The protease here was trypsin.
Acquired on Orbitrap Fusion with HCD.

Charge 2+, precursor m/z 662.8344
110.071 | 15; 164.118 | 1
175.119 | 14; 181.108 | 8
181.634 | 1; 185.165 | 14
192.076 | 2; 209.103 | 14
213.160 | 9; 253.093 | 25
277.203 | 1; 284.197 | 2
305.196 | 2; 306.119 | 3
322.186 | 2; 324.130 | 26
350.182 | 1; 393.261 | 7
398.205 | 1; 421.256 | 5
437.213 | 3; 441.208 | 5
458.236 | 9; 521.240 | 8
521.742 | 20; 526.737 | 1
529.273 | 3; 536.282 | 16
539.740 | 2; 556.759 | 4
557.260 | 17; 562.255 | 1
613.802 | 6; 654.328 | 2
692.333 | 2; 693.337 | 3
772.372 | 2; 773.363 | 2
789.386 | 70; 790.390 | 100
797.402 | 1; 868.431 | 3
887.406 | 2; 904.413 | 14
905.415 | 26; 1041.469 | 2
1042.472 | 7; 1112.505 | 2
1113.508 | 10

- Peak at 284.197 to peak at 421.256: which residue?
  The gap comes to 137.059. The residue that fits is histidine (H), residue mass 137.059.

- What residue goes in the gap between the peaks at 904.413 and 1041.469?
  The two peaks differ by 137.056; this matches histidine (H), residue mass 137.059.

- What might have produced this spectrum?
  VIAHDPYAPADR, 0.99

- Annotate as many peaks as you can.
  {"H immonium": 110.071, "y1": 175.119, "internal AH-CO": 181.108, "a2": 185.165, "internal AH": 209.103, "b2": 213.160, "internal HD": 253.093, "b3": 284.197, "internal IAH": 322.186, "internal AHD": 324.130, "a4": 393.261, "b4": 421.256, "internal IAHD": 437.213, "y4-NH3": 441.208, "y4": 458.236, "y9++": 521.240, "y5": 529.273, "b5": 536.282, "y10++": 556.759, "precursor-NH3++": 654.328, "y6": 692.333, "y7": 789.386, "y8": 904.413, "y9": 1041.469, "y10": 1112.505}